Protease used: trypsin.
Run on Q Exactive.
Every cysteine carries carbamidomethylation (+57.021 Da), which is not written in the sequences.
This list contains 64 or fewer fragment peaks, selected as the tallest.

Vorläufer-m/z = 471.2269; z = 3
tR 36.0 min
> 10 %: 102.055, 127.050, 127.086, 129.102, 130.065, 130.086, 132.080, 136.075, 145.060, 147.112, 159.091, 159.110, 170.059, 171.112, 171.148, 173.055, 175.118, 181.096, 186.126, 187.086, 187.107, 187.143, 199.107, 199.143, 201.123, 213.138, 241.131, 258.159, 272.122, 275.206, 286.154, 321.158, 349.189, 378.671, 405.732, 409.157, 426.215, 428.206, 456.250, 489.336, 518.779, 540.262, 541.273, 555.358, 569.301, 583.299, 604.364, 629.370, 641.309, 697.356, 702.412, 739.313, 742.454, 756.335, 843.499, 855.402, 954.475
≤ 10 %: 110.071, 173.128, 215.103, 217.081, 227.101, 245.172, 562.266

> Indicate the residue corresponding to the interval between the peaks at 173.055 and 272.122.
Difference 99.067, in line with valine (V) (residue mass 99.068).

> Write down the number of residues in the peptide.
Its length is 12 residues.

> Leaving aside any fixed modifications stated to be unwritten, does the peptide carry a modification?
No, none to report.

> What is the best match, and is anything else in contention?
GDVWVVDTNNHR
Confidence: 99%

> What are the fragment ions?
159.091	imm. W
756.335	y6+
855.402	y7+
175.118	y1+
641.309	y5+
428.206	y7++
378.671	y6++
173.055	b2+
540.262	y4+
321.158	y5++
954.475	y8+
272.122	b3+
739.313	y6-NH3+
145.060	a2+
426.215	y3+
562.266	y9-NH3++
110.071	imm. H

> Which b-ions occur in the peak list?
b2 and b3.